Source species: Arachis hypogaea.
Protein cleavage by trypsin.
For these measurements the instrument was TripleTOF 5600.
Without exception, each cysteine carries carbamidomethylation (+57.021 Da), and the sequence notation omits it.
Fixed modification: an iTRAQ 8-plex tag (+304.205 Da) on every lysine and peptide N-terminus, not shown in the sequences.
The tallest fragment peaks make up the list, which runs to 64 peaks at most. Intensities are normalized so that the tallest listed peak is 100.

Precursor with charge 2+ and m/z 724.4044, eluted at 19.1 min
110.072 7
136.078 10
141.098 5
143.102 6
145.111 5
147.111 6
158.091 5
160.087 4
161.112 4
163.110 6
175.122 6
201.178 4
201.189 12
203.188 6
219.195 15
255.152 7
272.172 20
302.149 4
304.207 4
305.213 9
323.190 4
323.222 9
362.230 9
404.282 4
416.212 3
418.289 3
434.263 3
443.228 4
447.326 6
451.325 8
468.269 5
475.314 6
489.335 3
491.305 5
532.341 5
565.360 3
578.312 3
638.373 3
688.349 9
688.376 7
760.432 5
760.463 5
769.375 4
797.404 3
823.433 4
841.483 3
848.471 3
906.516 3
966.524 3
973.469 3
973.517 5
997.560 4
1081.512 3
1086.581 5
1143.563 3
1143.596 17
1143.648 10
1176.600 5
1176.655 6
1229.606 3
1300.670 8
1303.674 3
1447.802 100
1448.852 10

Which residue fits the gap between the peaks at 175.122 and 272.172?
Gap 97.050: proline (P), residue mass 97.053.

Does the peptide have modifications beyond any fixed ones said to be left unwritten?
Negative.

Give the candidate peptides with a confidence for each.
1) GLGLDSSLEPR	confident

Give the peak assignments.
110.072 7 none
136.078 10 none
141.098 5 none
143.102 6 none
145.111 5 none
147.111 6 none
158.091 5 y1-NH3
160.087 4 none
161.112 4 none
163.110 6 none
175.122 6 y1
201.178 4 none
201.189 12 none
203.188 6 none
219.195 15 none
255.152 7 none
272.172 20 y2
302.149 4 none
304.207 4 none
305.213 9 cleaved tag
323.190 4 none
323.222 9 none
362.230 9 b1
404.282 4 none
416.212 3 none
418.289 3 none
434.263 3 none
443.228 4 none
447.326 6 a2
451.325 8 none
468.269 5 none
475.314 6 b2
489.335 3 none
491.305 5 none
532.341 5 b3
565.360 3 none
578.312 3 none
638.373 3 none
688.349 9 y6
688.376 7 none
760.432 5 none
760.463 5 b5
769.375 4 none
797.404 3 none
823.433 4 none
841.483 3 none
848.471 3 none
906.516 3 none
966.524 3 none
973.469 3 none
973.517 5 none
997.560 4 none
1081.512 3 none
1086.581 5 y10
1143.563 3 none
1143.596 17 none
1143.648 10 none
1176.600 5 none
1176.655 6 b9
1229.606 3 none
1300.670 8 none
1303.674 3 none
1447.802 100 precursor
1448.852 10 none

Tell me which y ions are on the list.
y1, y2, y6 and y10.

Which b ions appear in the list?
b1, b2, b3, b5 and b9.

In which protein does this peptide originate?
RuvB-like helicase (Ahy_B07g088865, A0A444YFM1), residues 26 to 36; it is shared, with other genes numbering 1.